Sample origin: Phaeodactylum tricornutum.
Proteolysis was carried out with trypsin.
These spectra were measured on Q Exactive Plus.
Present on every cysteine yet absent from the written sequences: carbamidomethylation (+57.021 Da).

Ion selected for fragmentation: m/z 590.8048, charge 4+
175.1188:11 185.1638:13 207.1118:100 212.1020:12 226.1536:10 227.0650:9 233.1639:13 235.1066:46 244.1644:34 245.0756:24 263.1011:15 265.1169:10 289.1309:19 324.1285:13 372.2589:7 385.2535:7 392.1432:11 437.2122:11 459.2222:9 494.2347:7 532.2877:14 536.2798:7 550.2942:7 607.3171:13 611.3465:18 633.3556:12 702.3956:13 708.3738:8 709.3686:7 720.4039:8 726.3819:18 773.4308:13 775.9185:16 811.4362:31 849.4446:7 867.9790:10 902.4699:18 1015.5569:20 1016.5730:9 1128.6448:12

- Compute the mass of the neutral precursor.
  2359.190 Da, where the mass equals 4 times (m/z − 1.00728).

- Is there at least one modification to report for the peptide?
  No modification to report.

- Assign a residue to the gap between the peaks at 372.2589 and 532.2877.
  Gap of 160.0288 observed, consistent with residue mass 160.0306 for cysteine (C) with carbamidomethylation.

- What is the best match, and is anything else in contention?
    AYEDFIAVGEHLIEAGICKPK, firm, 99%

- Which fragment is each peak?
  207.1118: a2 | 226.1536: y2-H2O | 227.0650: internal ED-H2O | 235.1066: b2 | 244.1644: y2 | 245.0756: internal ED | 263.1011: internal DF | 289.1309: internal CK | 324.1285: internal GEH | 372.2589: y3 | 392.1432: internal EDF | 437.2122: internal GEHL | 532.2877: y4 | 633.3556: y11(2+) | 702.3956: y6 | 709.3686: y19(3+) | 726.3819: y13(2+) | 773.4308: y7 | 775.9185: y14(2+) | 811.4362: y15(2+) | 867.9790: y16(2+) | 902.4699: y8 | 1015.5569: y9 | 1128.6448: y10